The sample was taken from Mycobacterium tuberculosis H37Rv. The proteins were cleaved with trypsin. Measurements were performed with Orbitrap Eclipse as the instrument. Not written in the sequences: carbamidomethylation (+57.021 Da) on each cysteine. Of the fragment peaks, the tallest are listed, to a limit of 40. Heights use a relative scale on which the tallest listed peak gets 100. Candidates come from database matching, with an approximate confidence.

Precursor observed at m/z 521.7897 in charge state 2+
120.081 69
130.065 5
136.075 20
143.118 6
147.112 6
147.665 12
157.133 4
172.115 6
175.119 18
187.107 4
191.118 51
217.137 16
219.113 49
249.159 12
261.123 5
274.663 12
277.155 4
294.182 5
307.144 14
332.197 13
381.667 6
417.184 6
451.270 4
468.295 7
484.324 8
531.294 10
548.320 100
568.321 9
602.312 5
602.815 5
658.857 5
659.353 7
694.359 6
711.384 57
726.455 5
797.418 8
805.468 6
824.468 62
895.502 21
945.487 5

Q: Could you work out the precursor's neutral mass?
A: 1041.565 Da, found by subtracting 1.00728 from the m/z and multiplying the difference by 2.

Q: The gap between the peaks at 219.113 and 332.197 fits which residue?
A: Observed 113.084, residue mass 113.084, matched to leucine or isoleucine (L/I).

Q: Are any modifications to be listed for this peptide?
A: None.

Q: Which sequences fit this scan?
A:
1. FALYPYIR (confident)

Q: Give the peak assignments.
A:
120.081,imm(F)
136.075,imm(Y)
175.119,y1
191.118,a2
219.113,b2
249.159,LY-CO internal
261.123,YP internal
274.663,y4^2
277.155,LY internal
332.197,b3
451.270,y3
531.294,y4-NH3
548.320,y4
694.359,y5-NH3
711.384,y5
824.468,y6
895.502,y7

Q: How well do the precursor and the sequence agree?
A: The m/z calculates to 521.7897, so the error is +0.1 ppm.

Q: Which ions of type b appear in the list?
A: b2 and b3.

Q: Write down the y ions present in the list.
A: y1, y3, y4, y5, y6 and y7.